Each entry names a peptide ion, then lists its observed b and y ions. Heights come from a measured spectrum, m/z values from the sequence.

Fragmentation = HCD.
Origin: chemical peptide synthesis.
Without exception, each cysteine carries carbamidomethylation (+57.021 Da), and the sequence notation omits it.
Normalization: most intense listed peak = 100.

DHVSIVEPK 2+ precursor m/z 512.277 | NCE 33
147.113 32 = y1 / 244.166 96 = y2 / 253.093 100 = b2
326.177 1 = b6++ / 352.162 37 = b3 / 373.208 5 = y3
439.194 14 = b4 / 454.764 16 = y8++ / 472.277 6 = y4
552.278 8 = b5 / 585.361 4 = y5 / 651.346 12 = b6
672.393 37 = y6 / 771.461 29 = y7 / 780.389 14 = b7

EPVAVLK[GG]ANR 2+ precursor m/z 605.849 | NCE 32
175.119 5 = y1 / 227.103 3 = b2 / 289.162 7 = y2
326.171 2 = b3 / 358.214 6 = y5++ / 360.199 22 = y3
397.208 5 = b4 / 407.748 3 = y6++ / 443.267 4 = y7++
496.277 3 = b5 / 541.327 5 = y9++ / 602.337 45 = y4
715.421 100 = y5 / 814.489 51 = y6 / 885.526 52 = y7
984.595 19 = y8

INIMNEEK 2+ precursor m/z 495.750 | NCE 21
147.113 4 = y1 / 228.134 77 = b2 / 276.155 6 = y2
341.218 16 = b3 / 382.186 4 = y6++ / 405.198 2 = y3
439.208 4 = y7++ / 472.259 2 = b4 / 519.241 26 = y4
650.281 60 = y5 / 715.344 1 = b6 / 763.365 100 = y6
844.387 2 = b7 / 877.408 57 = y7